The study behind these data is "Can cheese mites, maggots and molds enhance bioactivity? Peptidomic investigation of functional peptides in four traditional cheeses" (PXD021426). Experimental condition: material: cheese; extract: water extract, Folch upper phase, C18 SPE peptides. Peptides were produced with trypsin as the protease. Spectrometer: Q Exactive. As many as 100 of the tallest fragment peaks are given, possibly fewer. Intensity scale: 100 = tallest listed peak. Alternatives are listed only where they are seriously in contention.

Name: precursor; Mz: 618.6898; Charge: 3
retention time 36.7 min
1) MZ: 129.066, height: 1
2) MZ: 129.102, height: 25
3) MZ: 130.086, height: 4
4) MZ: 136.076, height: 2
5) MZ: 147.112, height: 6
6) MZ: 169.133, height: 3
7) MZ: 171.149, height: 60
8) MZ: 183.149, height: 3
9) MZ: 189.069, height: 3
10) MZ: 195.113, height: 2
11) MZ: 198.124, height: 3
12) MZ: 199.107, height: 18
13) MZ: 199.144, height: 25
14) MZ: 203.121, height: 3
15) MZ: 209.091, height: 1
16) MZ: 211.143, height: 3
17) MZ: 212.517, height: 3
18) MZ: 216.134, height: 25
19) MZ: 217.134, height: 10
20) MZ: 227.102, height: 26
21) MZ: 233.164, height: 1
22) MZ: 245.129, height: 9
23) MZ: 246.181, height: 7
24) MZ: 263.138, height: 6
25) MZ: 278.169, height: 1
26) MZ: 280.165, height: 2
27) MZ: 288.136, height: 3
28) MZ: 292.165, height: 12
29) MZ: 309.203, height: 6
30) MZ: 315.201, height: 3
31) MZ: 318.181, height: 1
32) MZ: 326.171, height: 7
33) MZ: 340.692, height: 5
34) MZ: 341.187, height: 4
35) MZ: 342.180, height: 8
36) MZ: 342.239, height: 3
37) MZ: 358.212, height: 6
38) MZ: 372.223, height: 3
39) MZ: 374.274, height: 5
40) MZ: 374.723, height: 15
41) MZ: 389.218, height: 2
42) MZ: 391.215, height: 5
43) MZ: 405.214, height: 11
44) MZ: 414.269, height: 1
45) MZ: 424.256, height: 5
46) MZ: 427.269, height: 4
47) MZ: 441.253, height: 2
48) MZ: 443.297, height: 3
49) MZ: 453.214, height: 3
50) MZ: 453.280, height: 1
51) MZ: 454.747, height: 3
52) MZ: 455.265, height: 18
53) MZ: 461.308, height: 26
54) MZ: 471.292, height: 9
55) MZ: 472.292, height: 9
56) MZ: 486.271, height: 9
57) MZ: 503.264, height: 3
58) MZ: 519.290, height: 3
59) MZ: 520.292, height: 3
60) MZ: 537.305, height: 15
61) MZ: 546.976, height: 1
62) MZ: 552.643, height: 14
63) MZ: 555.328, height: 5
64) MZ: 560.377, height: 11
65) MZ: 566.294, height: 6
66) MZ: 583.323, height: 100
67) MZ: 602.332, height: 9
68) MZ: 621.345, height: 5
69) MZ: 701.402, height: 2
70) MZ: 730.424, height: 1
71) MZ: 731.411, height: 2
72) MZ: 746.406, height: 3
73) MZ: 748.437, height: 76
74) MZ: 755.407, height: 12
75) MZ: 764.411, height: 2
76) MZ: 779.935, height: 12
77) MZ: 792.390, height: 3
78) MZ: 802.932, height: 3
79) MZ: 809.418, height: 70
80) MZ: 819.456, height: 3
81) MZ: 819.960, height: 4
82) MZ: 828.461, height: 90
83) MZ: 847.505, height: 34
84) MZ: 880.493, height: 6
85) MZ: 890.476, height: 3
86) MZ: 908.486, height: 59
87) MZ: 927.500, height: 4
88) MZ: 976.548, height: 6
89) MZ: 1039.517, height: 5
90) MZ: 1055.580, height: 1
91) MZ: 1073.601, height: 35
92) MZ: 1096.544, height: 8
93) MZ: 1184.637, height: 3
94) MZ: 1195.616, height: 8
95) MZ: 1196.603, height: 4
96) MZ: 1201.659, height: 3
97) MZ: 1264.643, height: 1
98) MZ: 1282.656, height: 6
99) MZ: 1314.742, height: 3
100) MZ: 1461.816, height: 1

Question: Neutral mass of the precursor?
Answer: Result 1853.048 Da; calc: (m/z − 1.00728) × 3.

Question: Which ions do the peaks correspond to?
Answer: y_1+ +K 147.112, y_2+ +V 246.181, y_3+ +K 374.274, y_4+ +S 461.308, y_5+ +V 560.377, y_6++ +G 309.203, y_7+ +M 748.437, y_7++ 374.723, y_8+ +V 847.505, y_8++ 424.256, y_9+ +E 976.548, y_10+ +P 1073.601, y_10++ 537.305, y_11+ +Q 1201.659, y_12+ +L 1314.742, y_13+ +F 1461.816, y_13++ 731.411, y_14++ +P 779.935, y_14+++ 520.292, y_15++ +P 828.461, y_15+++ 552.643, b_2+ +VV 199.144, y_1-H2O+ 129.102, y_1-NH3+ 130.086, y_4-H2O+ 443.297, y_7-H2O+ 730.424, y_11-NH3+ 1184.637, y_15-H2O++ 819.456, a_2+ 171.149, internal MG 189.069, internal PP 195.113, internal SK-H2O 198.124, internal PE-CO 199.107, internal PE-H2O 209.091, internal SK 216.134, internal PF-CO 217.134, internal PE 227.102, internal PF 245.129, internal VMG 288.136, internal VSK 315.201, internal PEV 326.171, internal PPF 342.180, internal PFL 358.212, internal GVSK 372.223, internal FLQ 389.218, internal VSKV 414.269, internal PPFL 455.265, internal PFLQ 486.271, internal PPFLQ 583.323, y_15-H2O++ isotope 819.960

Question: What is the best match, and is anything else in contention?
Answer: VVPPFLQPEVMGVSKVK
Est. probability: 99%